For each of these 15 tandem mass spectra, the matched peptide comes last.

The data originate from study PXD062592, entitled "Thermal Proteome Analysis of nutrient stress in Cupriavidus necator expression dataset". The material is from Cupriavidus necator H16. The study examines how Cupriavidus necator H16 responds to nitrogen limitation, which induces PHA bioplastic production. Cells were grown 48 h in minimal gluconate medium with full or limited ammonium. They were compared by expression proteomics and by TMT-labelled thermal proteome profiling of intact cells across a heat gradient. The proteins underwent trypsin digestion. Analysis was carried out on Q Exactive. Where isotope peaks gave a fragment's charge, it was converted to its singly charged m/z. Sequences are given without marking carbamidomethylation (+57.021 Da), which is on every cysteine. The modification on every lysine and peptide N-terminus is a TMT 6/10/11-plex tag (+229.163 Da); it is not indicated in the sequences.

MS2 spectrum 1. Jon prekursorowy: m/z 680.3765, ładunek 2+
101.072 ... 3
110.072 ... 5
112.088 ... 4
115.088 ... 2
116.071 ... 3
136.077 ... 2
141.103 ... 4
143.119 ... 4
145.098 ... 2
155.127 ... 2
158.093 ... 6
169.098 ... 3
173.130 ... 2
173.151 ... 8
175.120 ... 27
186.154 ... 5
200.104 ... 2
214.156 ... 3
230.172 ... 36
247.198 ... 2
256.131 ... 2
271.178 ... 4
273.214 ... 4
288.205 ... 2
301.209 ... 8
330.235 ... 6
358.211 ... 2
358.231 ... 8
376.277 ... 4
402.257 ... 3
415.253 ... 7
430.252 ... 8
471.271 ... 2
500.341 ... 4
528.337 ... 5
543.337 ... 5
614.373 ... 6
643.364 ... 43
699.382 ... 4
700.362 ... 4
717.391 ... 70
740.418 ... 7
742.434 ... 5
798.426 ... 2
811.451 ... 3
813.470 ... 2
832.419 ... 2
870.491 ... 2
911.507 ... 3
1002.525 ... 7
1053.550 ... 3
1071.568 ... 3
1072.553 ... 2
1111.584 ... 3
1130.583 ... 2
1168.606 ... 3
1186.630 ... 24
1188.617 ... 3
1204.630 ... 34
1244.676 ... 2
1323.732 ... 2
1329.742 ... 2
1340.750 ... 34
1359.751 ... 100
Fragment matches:
* 101.072 = Imm-Q
* 112.088 = Imm-R-NH3
* 158.093 = y1-NH3
* 175.120 = y1
* 230.172 = cleaved tag
* 256.131 = int PAS
* 271.178 = y2-NH3
* 288.205 = y2
* 330.235 = a1
* 358.211 = y3-NH3
* 358.231 = b1
* 415.253 = b2
* 500.341 = a3
* 528.337 = b3
* 643.364 = b4
* 699.382 = y7-H2O
* 700.362 = y7-NH3
* 717.391 = y7
* 740.418 = b5
* 811.451 = b6
* 832.419 = y8
* 1002.525 = y10
* 1072.553 = b9
* 1168.606 = b10-NH3
* 1359.751 = parent
Proposed peptides:
1. QGIDPASSSLR (firm, 99%)

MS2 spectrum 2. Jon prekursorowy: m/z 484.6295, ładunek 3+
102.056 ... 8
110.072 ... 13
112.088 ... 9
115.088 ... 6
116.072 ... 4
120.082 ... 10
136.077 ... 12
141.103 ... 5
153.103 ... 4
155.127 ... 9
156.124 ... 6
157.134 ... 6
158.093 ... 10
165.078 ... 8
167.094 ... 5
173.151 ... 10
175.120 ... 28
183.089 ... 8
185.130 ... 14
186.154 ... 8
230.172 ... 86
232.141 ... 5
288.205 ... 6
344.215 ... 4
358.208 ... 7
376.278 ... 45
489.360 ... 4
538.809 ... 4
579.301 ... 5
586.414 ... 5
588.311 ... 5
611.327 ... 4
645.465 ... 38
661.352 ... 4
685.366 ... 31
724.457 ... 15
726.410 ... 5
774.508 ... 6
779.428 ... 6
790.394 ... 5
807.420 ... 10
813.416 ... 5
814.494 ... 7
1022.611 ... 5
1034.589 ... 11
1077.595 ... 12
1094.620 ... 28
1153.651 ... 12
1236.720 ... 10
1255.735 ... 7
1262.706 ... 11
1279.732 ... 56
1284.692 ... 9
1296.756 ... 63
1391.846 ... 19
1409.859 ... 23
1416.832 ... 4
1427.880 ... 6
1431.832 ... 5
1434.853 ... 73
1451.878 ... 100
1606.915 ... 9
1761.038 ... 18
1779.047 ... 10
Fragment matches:
* 102.056 = Imm-E
* 112.088 = Imm-R-NH3
* 136.077 = Imm-Y
* 230.172 = cleaved tag
* 376.278 = y1
* 538.809 = b6²⁺
* 645.465 = y3
* 661.352 = b3-NH3
* 774.508 = y4
* 779.428 = a4
* 790.394 = b4-NH3
* 807.420 = b4
* 1451.878 = parent
Proposed peptides:
1. YREELRK (good, 85%)

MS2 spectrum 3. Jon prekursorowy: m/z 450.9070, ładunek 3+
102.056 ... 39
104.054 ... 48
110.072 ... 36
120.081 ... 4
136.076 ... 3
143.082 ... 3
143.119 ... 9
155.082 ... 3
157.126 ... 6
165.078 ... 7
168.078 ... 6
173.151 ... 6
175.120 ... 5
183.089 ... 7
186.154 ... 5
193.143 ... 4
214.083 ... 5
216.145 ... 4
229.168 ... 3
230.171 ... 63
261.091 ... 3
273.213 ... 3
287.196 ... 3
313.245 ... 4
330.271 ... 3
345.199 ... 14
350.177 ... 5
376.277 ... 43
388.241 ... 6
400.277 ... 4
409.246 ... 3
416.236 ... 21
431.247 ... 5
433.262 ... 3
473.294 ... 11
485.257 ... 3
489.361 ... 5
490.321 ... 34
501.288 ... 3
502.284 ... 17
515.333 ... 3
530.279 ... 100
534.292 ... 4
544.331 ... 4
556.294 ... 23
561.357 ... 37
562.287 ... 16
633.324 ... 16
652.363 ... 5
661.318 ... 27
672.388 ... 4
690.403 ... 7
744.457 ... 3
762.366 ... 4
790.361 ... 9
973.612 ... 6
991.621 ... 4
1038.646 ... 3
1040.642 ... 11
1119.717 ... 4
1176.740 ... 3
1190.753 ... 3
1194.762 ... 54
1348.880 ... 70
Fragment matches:
* 102.056 = Imm-E
* 104.054 = Imm-M
* 230.171 = cleaved tag
* 261.091 = int ME
* 345.199 = b1
* 376.277 = y1
* 388.241 = a2
* 416.236 = b2
* 473.294 = y2-NH3
* 490.321 = y2
* 502.284 = a3
* 530.279 = b3
* 544.331 = y3-NH3
* 561.357 = y3
* 633.324 = a4
* 661.318 = b4
* 672.388 = y4-H2O
* 690.403 = y4
* 762.366 = a5
* 790.361 = b5
Proposed peptides:
1. DANMEANK (firm, 99%)

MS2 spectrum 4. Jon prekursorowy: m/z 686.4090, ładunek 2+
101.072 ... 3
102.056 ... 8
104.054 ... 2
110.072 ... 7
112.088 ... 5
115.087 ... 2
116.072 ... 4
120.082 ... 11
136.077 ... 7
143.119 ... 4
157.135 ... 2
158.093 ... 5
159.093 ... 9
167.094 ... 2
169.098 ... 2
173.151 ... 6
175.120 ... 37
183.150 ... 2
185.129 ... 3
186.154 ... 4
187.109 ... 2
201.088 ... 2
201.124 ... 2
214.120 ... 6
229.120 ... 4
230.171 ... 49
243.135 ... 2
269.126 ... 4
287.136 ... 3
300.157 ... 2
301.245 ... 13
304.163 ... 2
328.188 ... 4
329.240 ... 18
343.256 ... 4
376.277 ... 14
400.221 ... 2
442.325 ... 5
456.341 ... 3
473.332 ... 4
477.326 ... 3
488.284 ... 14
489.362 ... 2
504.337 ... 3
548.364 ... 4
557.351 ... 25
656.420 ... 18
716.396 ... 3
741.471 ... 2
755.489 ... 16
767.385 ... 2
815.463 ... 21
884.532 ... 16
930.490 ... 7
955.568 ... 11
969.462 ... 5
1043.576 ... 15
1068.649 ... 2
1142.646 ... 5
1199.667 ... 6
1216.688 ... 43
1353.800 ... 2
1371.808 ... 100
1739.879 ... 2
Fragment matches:
* 102.056 = Imm-E
* 112.088 = Imm-R-NH3
* 158.093 = y1-NH3
* 175.120 = y1
* 230.171 = cleaved tag
* 287.136 = y2-NH3
* 300.157 = int VEA
* 301.245 = a1
* 304.163 = y2
* 328.188 = int LDV
* 329.240 = b1
* 400.221 = y3-NH3
* 442.325 = b2
* 488.284 = y4
* 557.351 = b3
* 656.420 = b4
* 716.396 = y6
* 755.489 = b5
* 815.463 = y7
* 884.532 = b6
* 930.490 = y8
* 955.568 = b7
* 1043.576 = y9
* 1068.649 = b8
* 1371.808 = parent
Proposed peptides:
1. VLDVVEALER (firm, 99%)

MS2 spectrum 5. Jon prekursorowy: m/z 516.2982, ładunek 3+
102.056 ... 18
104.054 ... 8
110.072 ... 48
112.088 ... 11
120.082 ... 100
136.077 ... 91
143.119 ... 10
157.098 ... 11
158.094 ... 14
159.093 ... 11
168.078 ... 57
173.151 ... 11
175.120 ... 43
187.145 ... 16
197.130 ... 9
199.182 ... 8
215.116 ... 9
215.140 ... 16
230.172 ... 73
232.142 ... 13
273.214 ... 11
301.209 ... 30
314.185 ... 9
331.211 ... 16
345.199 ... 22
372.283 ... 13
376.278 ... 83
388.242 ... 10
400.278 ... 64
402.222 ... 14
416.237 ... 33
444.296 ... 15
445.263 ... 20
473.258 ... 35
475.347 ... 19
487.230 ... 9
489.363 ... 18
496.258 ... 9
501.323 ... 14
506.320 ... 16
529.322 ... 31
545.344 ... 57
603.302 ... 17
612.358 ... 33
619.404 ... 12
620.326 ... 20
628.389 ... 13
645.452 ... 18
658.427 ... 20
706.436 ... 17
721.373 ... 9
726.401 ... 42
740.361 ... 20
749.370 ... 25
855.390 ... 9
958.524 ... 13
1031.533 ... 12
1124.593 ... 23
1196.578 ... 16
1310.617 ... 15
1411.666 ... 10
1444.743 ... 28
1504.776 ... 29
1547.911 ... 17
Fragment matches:
* 112.088 = Imm-R-NH3
* 136.077 = Imm-Y
* 158.094 = y1-NH3
* 175.120 = y1
* 215.116 = y2-NH3
* 230.172 = cleaved tag
* 232.142 = y2
* 273.214 = a1
* 301.209 = b1
* 314.185 = y3-NH3
* 331.211 = y3
* 372.283 = a2
* 400.278 = b2
* 416.237 = y11³⁺
* 444.296 = y4
* 545.344 = y5
* 612.358 = b4
* 658.427 = y6
* 726.401 = b5
Proposed peptides:
1. AVPDNYLTIVGR (firm, 99%)

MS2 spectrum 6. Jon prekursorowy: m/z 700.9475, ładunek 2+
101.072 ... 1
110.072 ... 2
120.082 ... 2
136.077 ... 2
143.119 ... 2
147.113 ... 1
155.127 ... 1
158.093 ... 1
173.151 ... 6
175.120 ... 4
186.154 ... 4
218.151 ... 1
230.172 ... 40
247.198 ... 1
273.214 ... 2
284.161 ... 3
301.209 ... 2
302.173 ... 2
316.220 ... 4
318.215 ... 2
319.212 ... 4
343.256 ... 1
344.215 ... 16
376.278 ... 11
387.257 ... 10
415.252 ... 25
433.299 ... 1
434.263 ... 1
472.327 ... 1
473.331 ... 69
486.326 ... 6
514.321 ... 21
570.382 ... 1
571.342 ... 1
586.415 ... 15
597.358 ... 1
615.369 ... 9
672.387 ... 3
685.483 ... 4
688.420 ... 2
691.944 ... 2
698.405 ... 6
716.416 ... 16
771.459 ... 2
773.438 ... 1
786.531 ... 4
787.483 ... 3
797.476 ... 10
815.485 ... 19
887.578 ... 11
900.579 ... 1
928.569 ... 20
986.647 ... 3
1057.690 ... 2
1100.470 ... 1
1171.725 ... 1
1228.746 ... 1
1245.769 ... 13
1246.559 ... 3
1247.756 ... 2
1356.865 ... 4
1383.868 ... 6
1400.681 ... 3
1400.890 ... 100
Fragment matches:
* 230.172 = cleaved tag
* 284.161 = int VTT-H2O
* 302.173 = int VTT
* 316.220 = a1
* 344.215 = b1
* 376.278 = y1
* 387.257 = a2
* 415.252 = b2
* 473.331 = y2
* 486.326 = a3
* 514.321 = b3
* 586.415 = y3
* 597.358 = b4-H2O
* 615.369 = b4
* 685.483 = y4
* 688.420 = a5
* 691.944 = parent-H2O²⁺
* 698.405 = b5-H2O
* 716.416 = b5
* 786.531 = y5
* 797.476 = b6-H2O
* 815.485 = b6
* 887.578 = y6
* 900.579 = a7
* 928.569 = b7
* 986.647 = y7
* 1057.690 = y8
* 1400.890 = parent
Proposed peptides:
1. NAVTTVLPK (firm, 99%)

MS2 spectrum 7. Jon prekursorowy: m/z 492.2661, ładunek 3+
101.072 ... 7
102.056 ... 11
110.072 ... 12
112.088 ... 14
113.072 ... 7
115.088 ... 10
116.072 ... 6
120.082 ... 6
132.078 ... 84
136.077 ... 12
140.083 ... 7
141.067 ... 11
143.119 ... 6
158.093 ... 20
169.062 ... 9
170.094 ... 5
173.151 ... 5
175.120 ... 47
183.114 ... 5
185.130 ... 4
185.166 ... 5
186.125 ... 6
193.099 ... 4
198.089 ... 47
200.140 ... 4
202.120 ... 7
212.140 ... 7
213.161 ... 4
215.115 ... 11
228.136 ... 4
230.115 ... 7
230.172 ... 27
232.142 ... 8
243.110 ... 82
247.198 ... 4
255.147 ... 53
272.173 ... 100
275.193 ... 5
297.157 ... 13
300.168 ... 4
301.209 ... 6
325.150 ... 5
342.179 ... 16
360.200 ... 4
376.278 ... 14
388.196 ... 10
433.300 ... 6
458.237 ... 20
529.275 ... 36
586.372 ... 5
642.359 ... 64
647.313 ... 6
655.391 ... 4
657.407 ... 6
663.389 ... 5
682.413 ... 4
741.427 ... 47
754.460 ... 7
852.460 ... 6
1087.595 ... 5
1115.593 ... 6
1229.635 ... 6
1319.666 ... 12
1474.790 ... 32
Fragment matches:
* 102.056 = Imm-E
* 112.088 = Imm-R-NH3
* 158.093 = y1-NH3
* 175.120 = y1
* 230.172 = cleaved tag
* 301.209 = b1
* 360.200 = y3
* 647.313 = y6
* 682.413 = b4-NH3
* 1087.595 = a8
* 1115.593 = b8
* 1229.635 = b9
* 1474.790 = parent
Proposed peptides:
1. AIREESAENAR (good, 90%)

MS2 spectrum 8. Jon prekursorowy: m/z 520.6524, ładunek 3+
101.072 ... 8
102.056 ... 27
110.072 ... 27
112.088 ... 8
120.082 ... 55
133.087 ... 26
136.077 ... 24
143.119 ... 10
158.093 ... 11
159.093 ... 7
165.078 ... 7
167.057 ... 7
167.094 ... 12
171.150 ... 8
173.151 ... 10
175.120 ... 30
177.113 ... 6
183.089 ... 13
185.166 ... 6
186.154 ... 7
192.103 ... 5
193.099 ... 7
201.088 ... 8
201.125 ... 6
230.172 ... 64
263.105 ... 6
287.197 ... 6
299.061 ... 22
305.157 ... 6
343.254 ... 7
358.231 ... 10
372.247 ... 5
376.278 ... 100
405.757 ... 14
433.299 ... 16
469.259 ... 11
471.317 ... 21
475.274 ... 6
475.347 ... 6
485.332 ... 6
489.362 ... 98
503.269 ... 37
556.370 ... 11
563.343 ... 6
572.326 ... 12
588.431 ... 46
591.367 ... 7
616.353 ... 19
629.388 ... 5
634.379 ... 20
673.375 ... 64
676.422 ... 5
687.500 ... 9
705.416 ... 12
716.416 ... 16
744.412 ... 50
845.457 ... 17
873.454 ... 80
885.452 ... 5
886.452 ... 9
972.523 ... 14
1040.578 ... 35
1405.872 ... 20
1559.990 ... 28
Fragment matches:
* 102.056 = Imm-E
* 201.088 = int AE
* 230.172 = cleaved tag
* 287.197 = b1
* 376.278 = y1
* 475.274 = a3
* 489.362 = y2
* 503.269 = b3
* 588.431 = y3
* 616.353 = b4
* 673.375 = b5
* 687.500 = y4
* 716.416 = a6
* 744.412 = b6
* 845.457 = a7
* 873.454 = b7
* 972.523 = b8
Proposed peptides:
1. GSEIGAEVVLK (firm, 99%)

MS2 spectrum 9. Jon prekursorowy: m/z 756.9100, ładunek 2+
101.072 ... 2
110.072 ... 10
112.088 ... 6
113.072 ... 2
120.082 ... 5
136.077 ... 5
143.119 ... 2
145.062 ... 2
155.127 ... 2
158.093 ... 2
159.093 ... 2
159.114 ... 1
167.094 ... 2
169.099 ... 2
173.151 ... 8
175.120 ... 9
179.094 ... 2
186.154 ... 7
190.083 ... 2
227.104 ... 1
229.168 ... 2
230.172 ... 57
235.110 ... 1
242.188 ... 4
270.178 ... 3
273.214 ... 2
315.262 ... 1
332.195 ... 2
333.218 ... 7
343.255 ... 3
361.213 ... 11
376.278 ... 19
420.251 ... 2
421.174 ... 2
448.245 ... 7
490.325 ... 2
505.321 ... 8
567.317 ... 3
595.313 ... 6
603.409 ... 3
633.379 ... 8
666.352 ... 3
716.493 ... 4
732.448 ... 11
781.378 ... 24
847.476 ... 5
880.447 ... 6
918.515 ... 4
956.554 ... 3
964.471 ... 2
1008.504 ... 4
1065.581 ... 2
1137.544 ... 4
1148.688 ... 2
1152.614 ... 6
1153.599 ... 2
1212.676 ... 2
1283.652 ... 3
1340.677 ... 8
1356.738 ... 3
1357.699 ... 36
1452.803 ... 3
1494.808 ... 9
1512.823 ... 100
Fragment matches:
* 101.072 = Imm-Q
* 120.082 = Imm-F
* 230.172 = cleaved tag
* 333.218 = a1
* 361.213 = b1
* 376.278 = y1
* 420.251 = a2
* 421.174 = int SFAD
* 448.245 = b2
* 505.321 = y2
* 567.317 = a3
* 595.313 = b3
* 633.379 = y3
* 666.352 = b4
* 732.448 = y4
* 781.378 = b5
* 847.476 = y5
* 880.447 = b6
* 918.515 = y6
* 1008.504 = b7
* 1065.581 = y7
* 1137.544 = b8
* 1152.614 = y8
* 1512.823 = parent
Proposed peptides:
1. MSFADVQEK (firm, 99%)

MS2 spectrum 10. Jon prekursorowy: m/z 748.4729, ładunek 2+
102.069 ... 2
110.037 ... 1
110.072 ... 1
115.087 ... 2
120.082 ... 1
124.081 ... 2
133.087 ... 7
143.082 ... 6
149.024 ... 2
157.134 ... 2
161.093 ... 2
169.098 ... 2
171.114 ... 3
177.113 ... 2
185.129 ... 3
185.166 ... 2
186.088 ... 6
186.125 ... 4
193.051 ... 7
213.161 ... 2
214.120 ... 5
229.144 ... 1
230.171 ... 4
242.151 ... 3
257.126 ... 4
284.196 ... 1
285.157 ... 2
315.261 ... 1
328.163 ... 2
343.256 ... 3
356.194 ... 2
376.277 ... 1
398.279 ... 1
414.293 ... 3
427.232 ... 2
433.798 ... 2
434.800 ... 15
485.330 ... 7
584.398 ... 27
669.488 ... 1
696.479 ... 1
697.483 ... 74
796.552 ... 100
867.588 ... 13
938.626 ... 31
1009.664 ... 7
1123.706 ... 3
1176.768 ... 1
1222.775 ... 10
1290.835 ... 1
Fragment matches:
* 143.082 = y2-H2O
* 157.134 = int IA-CO
* 161.093 = y2
* 171.114 = int AV
* 185.129 = int IA
* 185.166 = int VI-CO
* 186.088 = int AN
* 186.125 = int NV-CO
* 213.161 = int VI
* 214.120 = int NV
* 230.171 = cleaved tag
* 242.151 = int AAV
* 257.126 = int AAN
* 284.196 = int AVI
* 285.157 = int ANV
* 315.261 = a1
* 328.163 = int AAAN
* 343.256 = b1
* 356.194 = int AANV
* 414.293 = b2
* 485.330 = b3
* 584.398 = b4
* 669.488 = a5
* 697.483 = b5
* 796.552 = b6
* 867.588 = b7
* 938.626 = b8
* 1009.664 = b9
* 1123.706 = b10
* 1222.775 = b11
Proposed peptides:
1. IAAVIVAAANVIAA (firm, 99%)

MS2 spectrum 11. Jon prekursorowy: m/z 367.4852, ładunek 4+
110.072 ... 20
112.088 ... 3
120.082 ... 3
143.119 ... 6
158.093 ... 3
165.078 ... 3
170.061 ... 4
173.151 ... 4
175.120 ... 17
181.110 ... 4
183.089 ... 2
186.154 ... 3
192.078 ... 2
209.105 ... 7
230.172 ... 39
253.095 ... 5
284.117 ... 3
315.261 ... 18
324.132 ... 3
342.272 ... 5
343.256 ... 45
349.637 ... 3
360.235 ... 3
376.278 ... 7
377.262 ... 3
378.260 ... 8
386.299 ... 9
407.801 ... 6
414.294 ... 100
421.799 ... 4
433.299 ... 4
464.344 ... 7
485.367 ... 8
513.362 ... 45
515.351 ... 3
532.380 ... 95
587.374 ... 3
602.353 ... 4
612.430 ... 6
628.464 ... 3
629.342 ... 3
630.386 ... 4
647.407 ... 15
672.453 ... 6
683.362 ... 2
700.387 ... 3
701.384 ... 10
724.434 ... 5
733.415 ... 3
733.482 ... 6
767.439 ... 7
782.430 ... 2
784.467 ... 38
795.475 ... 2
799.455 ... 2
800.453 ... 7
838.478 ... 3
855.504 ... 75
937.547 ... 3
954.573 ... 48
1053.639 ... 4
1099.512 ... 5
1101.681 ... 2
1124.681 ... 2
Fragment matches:
* 110.072 = Imm-H
* 112.088 = Imm-R-NH3
* 158.093 = y1-NH3
* 175.120 = y1
* 181.110 = int AH-CO
* 209.105 = int AH
* 230.172 = cleaved tag
* 253.095 = int HD
* 315.261 = a1
* 324.132 = int AHD
* 343.256 = b1
* 386.299 = a2
* 414.294 = b2
* 485.367 = a3
* 513.362 = b3
* 515.351 = y2-NH3
* 532.380 = y2
* 612.430 = b4
* 630.386 = y3-NH3
* 647.407 = y3
* 767.439 = y4-NH3
* 784.467 = y4
* 838.478 = y5-NH3
* 855.504 = y5
* 937.547 = y6-NH3
* 954.573 = y6
* 1053.639 = y7
* 1124.681 = y8
Proposed peptides:
1. IAVVAHDKR (firm, 99%)

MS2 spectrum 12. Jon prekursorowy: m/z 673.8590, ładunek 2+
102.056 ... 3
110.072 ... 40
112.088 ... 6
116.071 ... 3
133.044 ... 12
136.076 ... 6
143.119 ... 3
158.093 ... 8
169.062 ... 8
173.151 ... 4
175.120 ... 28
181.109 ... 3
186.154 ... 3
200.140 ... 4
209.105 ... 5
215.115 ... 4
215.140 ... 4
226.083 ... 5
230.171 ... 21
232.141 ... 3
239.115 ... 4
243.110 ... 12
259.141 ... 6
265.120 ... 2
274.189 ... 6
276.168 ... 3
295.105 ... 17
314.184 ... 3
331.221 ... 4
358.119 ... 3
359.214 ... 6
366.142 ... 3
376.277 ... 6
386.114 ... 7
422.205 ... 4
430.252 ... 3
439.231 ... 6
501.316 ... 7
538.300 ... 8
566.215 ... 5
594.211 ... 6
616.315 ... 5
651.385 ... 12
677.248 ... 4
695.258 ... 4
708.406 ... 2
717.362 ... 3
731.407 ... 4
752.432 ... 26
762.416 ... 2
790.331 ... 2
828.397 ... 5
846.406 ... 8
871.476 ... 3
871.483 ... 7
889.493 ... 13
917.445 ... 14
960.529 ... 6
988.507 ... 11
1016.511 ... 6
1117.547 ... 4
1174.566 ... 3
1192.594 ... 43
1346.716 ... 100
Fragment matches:
* 102.056 = Imm-E
* 112.088 = Imm-R-NH3
* 158.093 = y1-NH3
* 175.120 = y1
* 215.115 = y2-NH3
* 230.171 = cleaved tag
* 232.141 = y2
* 314.184 = y3-NH3
* 331.221 = a1
* 359.214 = b1
* 430.252 = b2
* 501.316 = y5
* 616.315 = b4
* 717.362 = b5
* 731.407 = y7
* 828.397 = b6-H2O
* 846.406 = b6
* 917.445 = b7
* 988.507 = y10
* 1016.511 = b8
* 1346.716 = parent
Proposed peptides:
1. EAGETEAVVGR (firm, 99%)

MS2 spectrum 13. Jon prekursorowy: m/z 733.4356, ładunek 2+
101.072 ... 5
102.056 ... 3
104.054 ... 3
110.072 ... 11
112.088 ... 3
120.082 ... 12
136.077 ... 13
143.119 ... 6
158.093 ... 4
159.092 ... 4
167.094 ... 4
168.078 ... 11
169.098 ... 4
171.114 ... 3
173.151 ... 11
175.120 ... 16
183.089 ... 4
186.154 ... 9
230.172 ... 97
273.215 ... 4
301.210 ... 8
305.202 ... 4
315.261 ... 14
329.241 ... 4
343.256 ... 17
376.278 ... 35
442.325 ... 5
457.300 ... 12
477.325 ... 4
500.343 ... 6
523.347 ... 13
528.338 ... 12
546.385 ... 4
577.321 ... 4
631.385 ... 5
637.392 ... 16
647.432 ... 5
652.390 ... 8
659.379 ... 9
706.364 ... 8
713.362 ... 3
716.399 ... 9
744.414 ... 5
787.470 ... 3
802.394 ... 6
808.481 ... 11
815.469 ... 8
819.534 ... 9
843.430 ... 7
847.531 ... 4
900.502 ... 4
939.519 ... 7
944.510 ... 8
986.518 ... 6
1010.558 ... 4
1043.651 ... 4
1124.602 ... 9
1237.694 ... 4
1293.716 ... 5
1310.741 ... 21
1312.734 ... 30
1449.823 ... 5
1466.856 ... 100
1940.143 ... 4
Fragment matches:
* 102.056 = Imm-E
* 120.082 = Imm-F
* 230.172 = cleaved tag
* 273.215 = a1
* 301.210 = b1
* 376.278 = y1
* 546.385 = y3
* 577.321 = b3
* 647.432 = y4
* 706.364 = b4
Proposed peptides:
1. AFEEITGIK (good, 90%)

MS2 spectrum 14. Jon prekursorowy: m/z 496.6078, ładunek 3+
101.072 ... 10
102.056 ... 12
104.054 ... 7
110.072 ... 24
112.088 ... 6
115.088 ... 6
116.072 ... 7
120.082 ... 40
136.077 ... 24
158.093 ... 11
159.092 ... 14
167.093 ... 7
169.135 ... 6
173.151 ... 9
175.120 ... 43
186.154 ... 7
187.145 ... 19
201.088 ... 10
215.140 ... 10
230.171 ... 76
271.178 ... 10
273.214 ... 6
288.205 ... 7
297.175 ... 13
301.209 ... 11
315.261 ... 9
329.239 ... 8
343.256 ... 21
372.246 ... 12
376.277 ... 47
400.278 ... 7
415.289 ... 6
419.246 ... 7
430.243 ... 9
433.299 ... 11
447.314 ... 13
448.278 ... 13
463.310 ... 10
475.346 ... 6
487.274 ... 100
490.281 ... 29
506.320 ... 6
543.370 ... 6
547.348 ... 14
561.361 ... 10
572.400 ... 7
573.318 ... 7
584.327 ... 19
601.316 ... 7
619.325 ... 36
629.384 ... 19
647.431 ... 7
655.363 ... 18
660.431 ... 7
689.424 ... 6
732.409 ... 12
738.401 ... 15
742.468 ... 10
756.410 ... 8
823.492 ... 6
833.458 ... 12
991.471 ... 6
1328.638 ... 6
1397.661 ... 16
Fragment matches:
* 102.056 = Imm-E
* 104.054 = Imm-M
* 112.088 = Imm-R-NH3
* 158.093 = y1-NH3
* 175.120 = y1
* 230.171 = cleaved tag
* 271.178 = y2-NH3
* 273.214 = a1
* 288.205 = y2
* 301.209 = b1
* 372.246 = b2
* 419.246 = y3
* 487.274 = b3
* 490.281 = y4
* 584.327 = b4
* 601.316 = y5-H2O
* 619.325 = y5
* 655.363 = b5
* 732.409 = y6
* 738.401 = b6-H2O
* 756.410 = b6
* 833.458 = y7
Proposed peptides:
1. AADPATIEAMLR (firm, 99%)

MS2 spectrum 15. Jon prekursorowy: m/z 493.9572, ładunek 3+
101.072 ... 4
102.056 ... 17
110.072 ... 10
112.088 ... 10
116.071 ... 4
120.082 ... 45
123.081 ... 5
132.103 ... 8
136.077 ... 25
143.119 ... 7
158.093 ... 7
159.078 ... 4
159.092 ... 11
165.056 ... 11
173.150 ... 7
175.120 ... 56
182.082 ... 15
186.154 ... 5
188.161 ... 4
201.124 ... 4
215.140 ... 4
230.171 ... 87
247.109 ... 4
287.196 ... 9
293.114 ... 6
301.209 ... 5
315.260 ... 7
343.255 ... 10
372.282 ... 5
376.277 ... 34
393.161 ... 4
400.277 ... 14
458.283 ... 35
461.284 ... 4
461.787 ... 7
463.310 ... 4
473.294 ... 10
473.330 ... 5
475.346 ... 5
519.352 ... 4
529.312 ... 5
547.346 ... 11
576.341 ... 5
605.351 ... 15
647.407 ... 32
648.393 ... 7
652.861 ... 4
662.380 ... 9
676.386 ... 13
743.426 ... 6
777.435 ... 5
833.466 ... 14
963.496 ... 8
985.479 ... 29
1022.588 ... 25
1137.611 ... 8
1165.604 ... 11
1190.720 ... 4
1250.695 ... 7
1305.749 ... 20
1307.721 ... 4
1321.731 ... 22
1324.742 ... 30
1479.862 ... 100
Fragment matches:
* 112.088 = Imm-R-NH3
* 120.082 = Imm-F
* 158.093 = y1-NH3
* 175.120 = y1
* 230.171 = cleaved tag
* 315.260 = a1
* 343.255 = b1
* 458.283 = b2
* 605.351 = b3
* 647.407 = y3
* 833.466 = b5
* 1022.588 = y6
* 1137.611 = y7
* 1190.720 = b6
* 1305.749 = b7
* 1479.862 = parent
Proposed peptides:
1. IDFLDKDR (firm, 99%)